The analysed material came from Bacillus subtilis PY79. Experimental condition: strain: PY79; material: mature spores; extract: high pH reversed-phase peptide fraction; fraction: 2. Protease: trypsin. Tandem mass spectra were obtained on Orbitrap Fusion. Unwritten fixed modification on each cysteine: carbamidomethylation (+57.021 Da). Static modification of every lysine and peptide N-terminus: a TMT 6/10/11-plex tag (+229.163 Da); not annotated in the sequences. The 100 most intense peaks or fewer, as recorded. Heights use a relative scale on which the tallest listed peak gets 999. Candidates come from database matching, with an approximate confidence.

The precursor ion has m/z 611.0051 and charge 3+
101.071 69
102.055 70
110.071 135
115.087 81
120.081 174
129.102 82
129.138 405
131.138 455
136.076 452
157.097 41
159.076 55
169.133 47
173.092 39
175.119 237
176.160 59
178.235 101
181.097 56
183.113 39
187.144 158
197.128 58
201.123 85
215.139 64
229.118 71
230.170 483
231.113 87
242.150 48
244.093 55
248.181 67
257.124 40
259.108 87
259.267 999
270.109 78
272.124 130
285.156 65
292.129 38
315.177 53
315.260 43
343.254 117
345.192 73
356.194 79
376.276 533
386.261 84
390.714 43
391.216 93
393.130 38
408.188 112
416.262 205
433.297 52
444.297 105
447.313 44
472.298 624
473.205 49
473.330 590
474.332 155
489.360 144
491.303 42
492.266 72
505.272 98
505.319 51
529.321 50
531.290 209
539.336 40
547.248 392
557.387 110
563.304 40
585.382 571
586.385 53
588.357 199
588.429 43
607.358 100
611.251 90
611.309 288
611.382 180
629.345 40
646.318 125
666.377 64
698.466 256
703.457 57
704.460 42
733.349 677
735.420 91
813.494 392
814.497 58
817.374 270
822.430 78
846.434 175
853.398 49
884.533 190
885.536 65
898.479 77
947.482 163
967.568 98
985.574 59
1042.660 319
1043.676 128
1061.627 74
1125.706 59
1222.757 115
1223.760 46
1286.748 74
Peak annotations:
* 175.119 = y1 +R
* 416.262 = y3 +QL
* 531.290 = y4 +D
* 646.318 = y5 +D
* 733.349 = y6 +S
* 846.434 = y7 +L
* 947.482 = y8 +T
* 343.254 = b1 +I
* 472.298 = b2 +E
* 585.382 = b3 +I
* 698.466 = b4 +L
* 813.494 = b5 +N(deam)
* 884.533 = b6 +A
* 985.574 = b7 +T
* 967.568 = b7-H2O
* 315.260 = a1
* 557.387 = a3
* 101.071 = immonium Q
* 102.055 = immonium E
* 230.170 = tag ion
* 129.138 = tag reporter
* 131.138 = tag reporter
* 586.385 = b3 isotope
* 814.497 = b5 isotope
* 885.536 = b6 isotope
Candidate: IEILN(deam)ATLSDDQLR (confident)
PTMs: deamidation on N5
Precursor error: -0.2 ppm
Intensity explained: 40%
Bonds covered: 12 of 13
Protein: UPF0738 protein YjbL (yjbL, O31610)
Taxon: Bacillus subtilis